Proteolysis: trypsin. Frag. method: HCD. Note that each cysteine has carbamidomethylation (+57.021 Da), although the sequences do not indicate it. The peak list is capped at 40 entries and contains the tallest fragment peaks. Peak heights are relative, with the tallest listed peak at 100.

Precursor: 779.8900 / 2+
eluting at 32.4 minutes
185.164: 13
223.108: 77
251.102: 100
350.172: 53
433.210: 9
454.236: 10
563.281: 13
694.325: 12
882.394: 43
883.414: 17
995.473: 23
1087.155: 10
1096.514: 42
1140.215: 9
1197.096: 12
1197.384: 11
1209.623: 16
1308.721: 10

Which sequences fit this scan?
- SYVITLTSMNNSTK, 0.99

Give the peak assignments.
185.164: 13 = unassigned
223.108: 77 = a2
251.102: 100 = b2
350.172: 53 = b3
433.210: 9 = int LTSM
454.236: 10 = unassigned
563.281: 13 = y5
694.325: 12 = y6
882.394: 43 = y8
883.414: 17 = unassigned
995.473: 23 = y9
1087.155: 10 = unassigned
1096.514: 42 = y10
1140.215: 9 = unassigned
1197.096: 12 = unassigned
1197.384: 11 = unassigned
1209.623: 16 = y11
1308.721: 10 = unassigned

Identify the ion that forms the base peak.
The signal at m/z 251.102 corresponds to b2, namely the first 2 residues (SY), charge 1+.

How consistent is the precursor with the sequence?
Calculated m/z: 779.8927; error: -3.5 ppm.

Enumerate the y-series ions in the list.
y5, y6, y8, y9, y10 and y11.